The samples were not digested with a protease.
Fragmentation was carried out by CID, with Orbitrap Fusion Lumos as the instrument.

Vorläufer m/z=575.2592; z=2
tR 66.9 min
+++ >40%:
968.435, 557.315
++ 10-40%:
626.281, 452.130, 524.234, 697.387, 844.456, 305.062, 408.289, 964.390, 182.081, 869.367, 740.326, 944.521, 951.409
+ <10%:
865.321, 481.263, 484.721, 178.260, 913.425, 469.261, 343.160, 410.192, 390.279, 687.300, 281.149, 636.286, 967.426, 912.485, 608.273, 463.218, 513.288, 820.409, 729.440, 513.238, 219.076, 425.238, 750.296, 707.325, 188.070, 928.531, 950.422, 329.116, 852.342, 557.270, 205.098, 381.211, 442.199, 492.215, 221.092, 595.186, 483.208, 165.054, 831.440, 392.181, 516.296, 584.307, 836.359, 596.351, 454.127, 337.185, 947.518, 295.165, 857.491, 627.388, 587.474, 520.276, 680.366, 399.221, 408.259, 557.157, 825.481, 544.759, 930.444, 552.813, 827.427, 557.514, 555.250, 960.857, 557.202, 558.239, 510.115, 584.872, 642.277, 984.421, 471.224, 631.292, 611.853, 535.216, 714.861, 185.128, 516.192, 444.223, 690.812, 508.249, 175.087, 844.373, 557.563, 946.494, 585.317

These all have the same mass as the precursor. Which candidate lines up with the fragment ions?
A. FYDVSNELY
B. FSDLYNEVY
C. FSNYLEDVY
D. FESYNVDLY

Select B (FSDLYNEVY). Match counts for b and y ions: 3 for A, 10 for B, 4 for C and 5 for D.

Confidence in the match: very high, 99%
Fragment assignments:
  182.081 y1
  281.149 y2
  343.160 int. NEV
  392.181 y3-H2O
  410.192 y3
  463.218 b4
  524.234 y4
  608.273 b5-H2O
  626.281 b5
  687.300 y5
  740.326 b6
  852.342 b7-NH3
  869.367 b7
  950.422 b8-H2O
  951.409 b8-NH3
  968.435 b8
  984.421 y8-H2O